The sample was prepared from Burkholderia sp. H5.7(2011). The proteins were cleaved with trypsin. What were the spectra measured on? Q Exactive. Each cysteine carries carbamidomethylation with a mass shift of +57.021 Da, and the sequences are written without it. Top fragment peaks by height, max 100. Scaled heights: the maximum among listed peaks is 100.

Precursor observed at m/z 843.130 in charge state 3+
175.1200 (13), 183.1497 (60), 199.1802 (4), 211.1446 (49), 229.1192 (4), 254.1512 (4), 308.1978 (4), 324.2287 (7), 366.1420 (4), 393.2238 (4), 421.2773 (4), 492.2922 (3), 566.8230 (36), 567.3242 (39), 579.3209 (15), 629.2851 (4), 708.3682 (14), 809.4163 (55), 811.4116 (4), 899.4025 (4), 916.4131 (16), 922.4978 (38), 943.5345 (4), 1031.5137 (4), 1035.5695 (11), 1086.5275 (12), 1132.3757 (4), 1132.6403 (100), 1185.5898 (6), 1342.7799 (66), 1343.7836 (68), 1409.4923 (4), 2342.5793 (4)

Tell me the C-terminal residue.
Arginine, symbol R.

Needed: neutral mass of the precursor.
First m/z − 1.00728, then × 3: 2526.368 Da.

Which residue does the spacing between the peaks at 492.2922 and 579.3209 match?
The residue mass of serine (S) is 87.0320, which matches the gap of 87.0287.

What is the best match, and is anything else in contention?
WTSQNALDLGVPLPLITESVFAR [0.99]

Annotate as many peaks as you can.
1132.6403 -> y10, 1343.7836 -> y12 iso1, 1342.7799 -> y12, 183.1497 -> internal PL-CO, 809.4163 -> y7, 211.1446 -> internal PL, 567.3242 -> y10 2+ iso1, 922.4978 -> y8, 566.8230 -> y10 2+, 916.4131 -> b8, 579.3209 -> y5, 708.3682 -> y6, 175.1200 -> y1, 1086.5275 -> b10, 1035.5695 -> y9, 324.2287 -> internal LPL, 1185.5898 -> b11, 899.4025 -> b8-NH3, 229.1192 -> internal LD, 393.2238 -> y3, 254.1512 -> internal GVP, 308.1978 -> internal PLP, 492.2922 -> y4

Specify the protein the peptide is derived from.
6-phosphogluconate dehydrogenase, decarboxylating (CO711_31865, A0ABM6P3Z4, Burkholderia cepacia), residues 267 to 289; number of other genes with the same peptide: 13.

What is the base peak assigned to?
The ion y10 accounts for m/z 1132.6403: the last 10 residues (PLITESVFAR), charge 1+.

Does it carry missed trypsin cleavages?
Missed cleavages: none.

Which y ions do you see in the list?
y1, y3, y4, y5, y6, y7, y8, y9, y10 and y12.